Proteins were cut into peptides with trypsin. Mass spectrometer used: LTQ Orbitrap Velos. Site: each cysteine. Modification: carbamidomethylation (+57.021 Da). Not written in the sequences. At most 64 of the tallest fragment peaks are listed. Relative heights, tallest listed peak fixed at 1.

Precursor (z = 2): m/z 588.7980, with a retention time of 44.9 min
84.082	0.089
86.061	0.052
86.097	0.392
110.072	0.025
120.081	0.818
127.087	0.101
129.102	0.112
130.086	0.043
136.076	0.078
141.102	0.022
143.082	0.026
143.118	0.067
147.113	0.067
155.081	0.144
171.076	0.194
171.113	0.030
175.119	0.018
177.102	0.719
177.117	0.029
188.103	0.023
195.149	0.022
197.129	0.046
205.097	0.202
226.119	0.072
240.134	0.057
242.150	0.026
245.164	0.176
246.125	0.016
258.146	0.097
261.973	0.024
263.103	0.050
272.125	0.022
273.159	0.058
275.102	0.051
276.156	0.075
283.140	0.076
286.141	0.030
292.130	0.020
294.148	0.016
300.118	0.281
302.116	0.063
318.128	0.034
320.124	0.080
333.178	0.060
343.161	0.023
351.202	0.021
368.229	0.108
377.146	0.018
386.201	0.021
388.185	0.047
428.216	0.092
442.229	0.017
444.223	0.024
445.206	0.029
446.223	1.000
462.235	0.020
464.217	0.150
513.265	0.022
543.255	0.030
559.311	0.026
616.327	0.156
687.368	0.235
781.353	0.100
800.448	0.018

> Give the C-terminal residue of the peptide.
Lysine, symbol K.

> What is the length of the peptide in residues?
12 residues in total.

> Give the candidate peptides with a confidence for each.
{"GFDGLAGLP[Oxidation]GEK": 0.90}

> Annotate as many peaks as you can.
imm K-NH3 = 84.082, imm L/I = 86.097, imm F = 120.081, y1-H2O = 129.102, y1-NH3 = 130.086, int P[Oxidation]G-CO = 143.082, int GL-CO = 143.118, y1 = 147.113, int P[Oxidation]G = 171.076, int GL = 171.113, a2 = 177.102, b2 = 205.097, int GLA = 242.150, y2-H2O = 258.146, int FD = 263.103, y2 = 276.156, int DGL = 286.141, a3 = 292.130, int P[Oxidation]GE = 300.118, b3-H2O = 302.116, b3 = 320.124, y3 = 333.178, b4 = 377.146, y4-H2O = 428.216, y4 = 446.223, b6-H2O = 543.255, y5 = 559.311, y6 = 616.327, y7 = 687.368, y8 = 800.448

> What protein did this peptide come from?
Collagen alpha-1(V) chain (COL5A1, P20908), residues 631 to 642.

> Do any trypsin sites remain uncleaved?
The peptide contains none.

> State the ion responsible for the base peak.
At m/z 446.223: y4, corresponding to the last 4 residues (PGEK), charge 1+.